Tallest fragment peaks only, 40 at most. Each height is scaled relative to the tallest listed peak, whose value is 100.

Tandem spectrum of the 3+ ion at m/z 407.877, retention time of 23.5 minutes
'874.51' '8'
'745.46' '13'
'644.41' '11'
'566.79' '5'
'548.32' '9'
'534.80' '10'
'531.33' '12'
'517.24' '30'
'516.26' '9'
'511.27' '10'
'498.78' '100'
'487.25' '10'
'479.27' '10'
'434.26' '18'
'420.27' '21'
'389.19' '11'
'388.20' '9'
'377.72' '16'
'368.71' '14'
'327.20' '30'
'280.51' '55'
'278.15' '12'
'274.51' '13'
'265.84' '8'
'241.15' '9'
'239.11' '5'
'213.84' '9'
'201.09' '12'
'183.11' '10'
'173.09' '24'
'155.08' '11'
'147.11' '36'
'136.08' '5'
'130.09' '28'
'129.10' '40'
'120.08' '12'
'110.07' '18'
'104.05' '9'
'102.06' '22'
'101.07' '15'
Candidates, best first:
1) AEM[+15.9949]ETLVREK - 99%
Share of listed intensity explained: 34%
Bond coverage: 6 of 9
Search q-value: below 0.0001
From protein: Dihydropyrimidinase-related protein 5 (Dpysl5, Q9EQF6)
Species: Mus musculus
Precursor neutral mass: 1220.609 Da
Labelled peaks:
y1-18	129.10
y1	147.11
y1-17	130.09
a2	173.09
imm(E)	102.06
y6	745.46
b2	201.09
y4	531.33
y5	644.41
y8-64^2+	479.27
y8^2+	511.27
imm(M)	104.05
y7	874.51
y9-18^2+	566.79

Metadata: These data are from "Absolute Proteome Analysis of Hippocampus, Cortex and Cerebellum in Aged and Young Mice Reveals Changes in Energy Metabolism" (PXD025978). The sample material stems from Mus musculus. Sample conditions: strain: C57BL/10J; extract: SDS lysate, MED FASP LysC and trypsin digest. The protease here was trypsin. The fragmentation method was HCD, and the measurements were made on Q Exactive HF.